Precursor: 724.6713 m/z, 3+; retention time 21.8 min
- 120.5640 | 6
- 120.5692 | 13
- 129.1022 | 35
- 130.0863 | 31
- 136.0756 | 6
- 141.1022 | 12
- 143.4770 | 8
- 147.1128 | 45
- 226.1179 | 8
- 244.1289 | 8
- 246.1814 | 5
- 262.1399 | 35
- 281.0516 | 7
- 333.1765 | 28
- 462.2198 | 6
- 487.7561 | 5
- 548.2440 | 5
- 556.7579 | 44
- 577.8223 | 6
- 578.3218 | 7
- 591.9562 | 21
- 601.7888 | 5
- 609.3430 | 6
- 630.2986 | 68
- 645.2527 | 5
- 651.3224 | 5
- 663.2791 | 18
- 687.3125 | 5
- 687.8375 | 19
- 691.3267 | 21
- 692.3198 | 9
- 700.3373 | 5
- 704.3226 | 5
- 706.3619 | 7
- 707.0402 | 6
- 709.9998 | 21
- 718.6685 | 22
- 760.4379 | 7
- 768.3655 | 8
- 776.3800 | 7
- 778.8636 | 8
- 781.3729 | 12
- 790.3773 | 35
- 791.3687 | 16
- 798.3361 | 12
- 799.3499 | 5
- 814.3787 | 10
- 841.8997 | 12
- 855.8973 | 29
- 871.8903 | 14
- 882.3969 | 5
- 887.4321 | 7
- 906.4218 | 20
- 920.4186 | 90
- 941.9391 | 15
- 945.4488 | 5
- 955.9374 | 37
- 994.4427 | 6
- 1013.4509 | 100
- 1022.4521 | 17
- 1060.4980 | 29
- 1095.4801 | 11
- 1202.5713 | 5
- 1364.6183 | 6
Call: no confident match
Measured neutral mass: 2170.992 Da

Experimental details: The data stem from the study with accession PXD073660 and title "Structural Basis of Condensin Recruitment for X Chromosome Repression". organism=Caenorhabditis elegans. Recombinant proteins cross-linked with 0.5 mM BS3, cross-linked bands excised from SDS-PAGE, in-gel trypsin digest; Vanquish Neo with 50 cm µPAC Neo column, 60 min gradient; Orbitrap Ascend DDA, stepped HCD. Sample details: treatment: BS3 cross-linking; dose: 0.5 mM BS3; extract: in-gel trypsin digest of cross-linked bands. Protein cleavage by trypsin. Note that the instrument was Orbitrap Ascend.